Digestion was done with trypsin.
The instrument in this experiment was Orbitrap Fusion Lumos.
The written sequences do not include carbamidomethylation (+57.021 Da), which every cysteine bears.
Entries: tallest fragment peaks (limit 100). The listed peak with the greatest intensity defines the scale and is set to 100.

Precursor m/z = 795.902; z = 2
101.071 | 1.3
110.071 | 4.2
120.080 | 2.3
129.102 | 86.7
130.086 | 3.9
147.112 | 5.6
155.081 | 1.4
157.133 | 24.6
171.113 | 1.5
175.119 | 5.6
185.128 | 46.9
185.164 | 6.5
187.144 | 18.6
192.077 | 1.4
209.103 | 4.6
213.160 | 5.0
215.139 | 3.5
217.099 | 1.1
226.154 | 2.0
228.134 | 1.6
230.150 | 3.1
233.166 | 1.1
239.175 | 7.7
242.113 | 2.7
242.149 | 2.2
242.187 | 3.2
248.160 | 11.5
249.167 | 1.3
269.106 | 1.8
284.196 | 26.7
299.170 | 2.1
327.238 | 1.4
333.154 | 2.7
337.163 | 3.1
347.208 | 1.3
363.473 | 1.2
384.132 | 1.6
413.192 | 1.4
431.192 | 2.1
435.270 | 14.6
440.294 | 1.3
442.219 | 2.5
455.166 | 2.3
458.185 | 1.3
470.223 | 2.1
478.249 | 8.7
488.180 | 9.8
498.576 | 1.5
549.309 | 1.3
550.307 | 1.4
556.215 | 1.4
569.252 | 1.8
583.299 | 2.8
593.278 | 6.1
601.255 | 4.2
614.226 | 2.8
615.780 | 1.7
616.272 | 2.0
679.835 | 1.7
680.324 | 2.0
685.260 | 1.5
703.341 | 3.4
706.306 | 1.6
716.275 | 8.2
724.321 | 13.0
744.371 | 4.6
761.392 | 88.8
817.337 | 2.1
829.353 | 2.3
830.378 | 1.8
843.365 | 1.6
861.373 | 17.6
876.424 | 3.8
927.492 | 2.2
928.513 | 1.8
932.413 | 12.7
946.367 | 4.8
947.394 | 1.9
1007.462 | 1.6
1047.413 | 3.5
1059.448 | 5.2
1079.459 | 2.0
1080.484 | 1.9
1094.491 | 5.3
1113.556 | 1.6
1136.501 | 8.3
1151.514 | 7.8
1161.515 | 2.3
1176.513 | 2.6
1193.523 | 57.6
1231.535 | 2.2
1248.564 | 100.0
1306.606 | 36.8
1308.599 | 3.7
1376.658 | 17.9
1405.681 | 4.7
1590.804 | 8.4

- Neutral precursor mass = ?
  1589.789 Da = 2 × (m/z − 1.00728).

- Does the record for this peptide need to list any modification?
  No.

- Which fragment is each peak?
  120.080 (immonium F), 175.119 (y1), 187.144 (a2), 215.139 (b2), 242.113 (PGS internal), 435.270 (y3), 488.180 (PGSMD internal), 615.780 (y11-H2O^2), 616.272 (y11-NH3^2), 679.835 (y12-H2O^2), 680.324 (y12-NH3^2), 744.371 (y6-NH3), 761.392 (y6), 876.424 (y7), 1007.462 (y8), 1094.491 (y9), 1151.514 (y10), 1231.535 (y11-NH3), 1248.564 (y11), 1376.658 (y12)

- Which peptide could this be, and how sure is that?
  * TLKPGSMDPNDFLR (prob. 0.99)
Apparently also in the isolation window: ALVLGGFAHMDTETK [z=2] - 147.112 (y1), 185.128 (b2), 248.160 (y2), 284.196 (b3), 478.249 (y4), 593.278 (y5), 724.321 (y6), 861.373 (y7), 932.413 (y8), 1136.501 (y10), 1193.523 (y11), 1306.606 (y12), 1405.681 (y13)